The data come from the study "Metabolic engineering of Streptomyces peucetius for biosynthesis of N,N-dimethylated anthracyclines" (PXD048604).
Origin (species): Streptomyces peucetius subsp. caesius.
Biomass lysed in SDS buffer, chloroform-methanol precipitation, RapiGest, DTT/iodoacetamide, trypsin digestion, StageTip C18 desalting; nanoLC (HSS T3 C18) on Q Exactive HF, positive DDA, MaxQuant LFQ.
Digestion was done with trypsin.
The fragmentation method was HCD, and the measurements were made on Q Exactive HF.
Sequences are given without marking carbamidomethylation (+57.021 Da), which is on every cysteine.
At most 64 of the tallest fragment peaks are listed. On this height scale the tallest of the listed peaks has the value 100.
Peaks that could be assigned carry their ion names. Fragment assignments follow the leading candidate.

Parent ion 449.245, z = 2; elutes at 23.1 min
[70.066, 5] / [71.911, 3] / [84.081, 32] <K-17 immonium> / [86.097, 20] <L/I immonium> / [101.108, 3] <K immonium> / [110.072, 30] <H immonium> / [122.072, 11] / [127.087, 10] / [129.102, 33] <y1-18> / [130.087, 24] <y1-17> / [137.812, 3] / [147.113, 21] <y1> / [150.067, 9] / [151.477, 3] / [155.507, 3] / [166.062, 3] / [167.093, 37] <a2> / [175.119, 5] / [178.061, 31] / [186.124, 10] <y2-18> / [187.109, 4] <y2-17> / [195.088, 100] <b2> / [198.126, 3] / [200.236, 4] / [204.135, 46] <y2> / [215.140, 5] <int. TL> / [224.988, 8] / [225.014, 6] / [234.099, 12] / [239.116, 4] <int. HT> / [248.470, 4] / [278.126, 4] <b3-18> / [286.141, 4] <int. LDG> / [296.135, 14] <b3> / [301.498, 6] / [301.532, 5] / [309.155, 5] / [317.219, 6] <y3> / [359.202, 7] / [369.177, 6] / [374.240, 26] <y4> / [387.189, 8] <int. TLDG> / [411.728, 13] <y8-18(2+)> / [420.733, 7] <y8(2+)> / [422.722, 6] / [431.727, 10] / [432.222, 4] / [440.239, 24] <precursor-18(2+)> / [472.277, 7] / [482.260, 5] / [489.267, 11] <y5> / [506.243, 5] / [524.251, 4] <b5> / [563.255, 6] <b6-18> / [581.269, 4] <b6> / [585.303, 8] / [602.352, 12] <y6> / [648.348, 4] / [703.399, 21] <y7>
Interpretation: GHTLDGLGK
Certainty: near certain, 99%
Other contenders: n/a
Elemental formula: C38H64N12O13; Calculated monoisotopic mass: 896.4716 Da; Explained intensity: 73%; Protein: Inositol-3-phosphate synthase (OGH68_18540, A0ABY6I8E6); Position in protein: 94-102; Species: Streptomyces peucetius; Neutral mass: 896.475 Da; Order not shown by the fragments: none